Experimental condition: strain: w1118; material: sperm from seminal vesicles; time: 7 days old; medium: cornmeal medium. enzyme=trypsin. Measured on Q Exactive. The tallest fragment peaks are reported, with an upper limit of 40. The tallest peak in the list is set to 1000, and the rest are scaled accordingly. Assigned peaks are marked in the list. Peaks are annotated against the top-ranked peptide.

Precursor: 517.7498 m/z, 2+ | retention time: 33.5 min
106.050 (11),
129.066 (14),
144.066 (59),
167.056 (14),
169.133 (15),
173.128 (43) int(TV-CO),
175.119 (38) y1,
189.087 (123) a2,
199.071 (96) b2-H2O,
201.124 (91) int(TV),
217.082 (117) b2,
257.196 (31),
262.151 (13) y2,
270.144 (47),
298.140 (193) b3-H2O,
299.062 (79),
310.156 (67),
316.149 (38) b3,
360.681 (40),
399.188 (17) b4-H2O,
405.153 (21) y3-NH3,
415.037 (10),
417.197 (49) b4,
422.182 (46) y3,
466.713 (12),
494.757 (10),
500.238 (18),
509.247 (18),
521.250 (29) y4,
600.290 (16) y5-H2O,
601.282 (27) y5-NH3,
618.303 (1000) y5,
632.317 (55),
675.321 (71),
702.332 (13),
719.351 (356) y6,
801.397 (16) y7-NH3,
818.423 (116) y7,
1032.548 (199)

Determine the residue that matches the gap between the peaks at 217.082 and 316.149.
Spacing 99.067 -> valine (V), residue mass 99.068.

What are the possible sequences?
DTVTPVC[Carbamidomethyl]SR
Estimated probability: 99%